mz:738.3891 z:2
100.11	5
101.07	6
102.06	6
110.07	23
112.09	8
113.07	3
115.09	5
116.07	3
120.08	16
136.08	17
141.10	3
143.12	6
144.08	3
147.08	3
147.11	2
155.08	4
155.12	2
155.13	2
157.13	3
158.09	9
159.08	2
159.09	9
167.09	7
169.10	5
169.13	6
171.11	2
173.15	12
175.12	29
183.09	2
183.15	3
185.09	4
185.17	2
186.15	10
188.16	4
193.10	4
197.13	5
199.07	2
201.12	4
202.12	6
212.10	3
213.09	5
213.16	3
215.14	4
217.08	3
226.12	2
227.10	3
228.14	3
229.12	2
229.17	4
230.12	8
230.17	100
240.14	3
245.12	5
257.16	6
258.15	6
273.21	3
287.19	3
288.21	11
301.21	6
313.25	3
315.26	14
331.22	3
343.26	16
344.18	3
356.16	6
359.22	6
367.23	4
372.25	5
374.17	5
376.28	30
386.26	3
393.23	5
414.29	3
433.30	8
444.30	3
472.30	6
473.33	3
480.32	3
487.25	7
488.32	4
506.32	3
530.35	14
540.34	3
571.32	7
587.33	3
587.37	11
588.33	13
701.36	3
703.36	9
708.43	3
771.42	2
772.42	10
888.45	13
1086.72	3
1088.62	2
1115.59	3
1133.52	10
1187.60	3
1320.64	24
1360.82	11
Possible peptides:
1) [+229.1629]-IESVDDLNWR, high, 99%
Theoretical neutral mass: 1474.7619 Da | Precursor mass error: +1.2 ppm | Cleavages seen: 6 of 9 | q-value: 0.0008 | From protein: Undecaprenyl-diphosphatase (uppP, Q0K7S4) | Residues: 158-167 | Organism: Cupriavidus necator | Neutral mass: 1474.764 Da | Order not shown by the fragments: S3-D5, L7-N8
Identified fragments: 102.06 (E immonium), 112.09 (R-NH3 immonium), 158.09 (y1-NH3), 159.09 (W immonium), 175.12 (y1), 230.17 (cleaved tag), 315.26 (a1), 343.26 (b1), 344.18 (y2-NH3), 444.30 (a2), 472.30 (b2), 588.33 (y4), 703.36 (y5), 888.45 (b6), 1115.59 (b8), 1133.52 (y9)

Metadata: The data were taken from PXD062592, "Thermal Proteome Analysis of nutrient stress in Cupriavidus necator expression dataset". The biological source of the sample is Cupriavidus necator H16. Recorded for this sample: strain: H16; material: cells. Digestion enzyme: trypsin. Note that the instrument was Q Exactive. Where isotope peaks gave a fragment's charge, it was converted to its singly charged m/z.